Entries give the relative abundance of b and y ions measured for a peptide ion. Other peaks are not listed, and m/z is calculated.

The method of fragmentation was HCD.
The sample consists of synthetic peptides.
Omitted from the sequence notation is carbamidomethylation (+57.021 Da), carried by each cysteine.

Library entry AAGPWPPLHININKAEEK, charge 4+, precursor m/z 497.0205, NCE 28
143.081	16	b2
147.113	5	y1
200.103	6	b3
276.155	6	y2
399.219	2	y10^3
469.265	5	y12^3
473.254	3	y8^2
476.235	5	y4
501.616	60	y13^3
529.796	4	y9^2
563.642	7	y14^3
595.993	4	y15^3
598.325	6	y10^2
604.330	2	y5
615.000	4	y16^3
654.867	2	y11^2
703.394	21	y12^2
718.373	3	y6
751.920	100	y13^2
831.457	1	y7
844.960	11	y14^2
945.500	3	y8

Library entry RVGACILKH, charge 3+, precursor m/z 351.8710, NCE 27
156.077	100	y1
199.132	4	y3^2
255.674	5	y4^2
256.177	5	b2
272.637	6	b5^2
284.172	21	y2
313.198	39	b3
335.689	11	y5^2
371.207	2	y6^2
384.235	89	b4
397.256	41	y3
399.718	2	y7^2
510.340	21	y4
544.266	67	b5
657.350	11	b6
670.370	5	y5
770.434	4	b7

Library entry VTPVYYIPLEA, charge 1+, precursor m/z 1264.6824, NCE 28
201.123	3	b2
219.098	5	y2
298.176	6	b3
397.245	12	b4
429.234	76	y4
542.318	27	y5
560.308	21	b5
723.371	97	b6
836.455	100	b7
933.508	5	b8
1046.592	5	b9
1064.566	6	y9
1175.635	4	b10

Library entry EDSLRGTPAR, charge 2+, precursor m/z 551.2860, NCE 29
175.119	22	y1
245.077	1	b2
343.209	7	y3
385.735	3	y7^2
429.251	100	y8^2
486.765	22	y9^2
501.278	14	y5
601.294	4	b5
759.363	6	b7
927.453	16	b9

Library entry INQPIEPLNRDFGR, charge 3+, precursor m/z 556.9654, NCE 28
228.134	10	b2
356.193	6	b3
379.209	6	y3
487.762	13	y8^2
552.283	6	y9^2
608.825	8	y10^2
657.352	100	y11^2
721.381	16	y12^2
778.402	9	y13^2

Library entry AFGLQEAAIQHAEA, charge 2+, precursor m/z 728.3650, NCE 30
219.113	33	b2
276.134	100	b3
290.135	1	y3
389.218	16	b4
427.194	43	y4
517.277	7	b5
534.259	4	y10^2
555.252	24	y5
583.801	3	b11^2
619.312	1	y12^2
646.320	8	b6
668.336	23	y6
683.841	2	b13^2
692.846	2	y13^2
717.357	5	b7
739.373	29	y7
788.394	7	b8
810.410	35	y8
901.478	3	b9
939.453	40	y9
1067.512	27	y10
1180.596	4	y11
1237.617	20	y12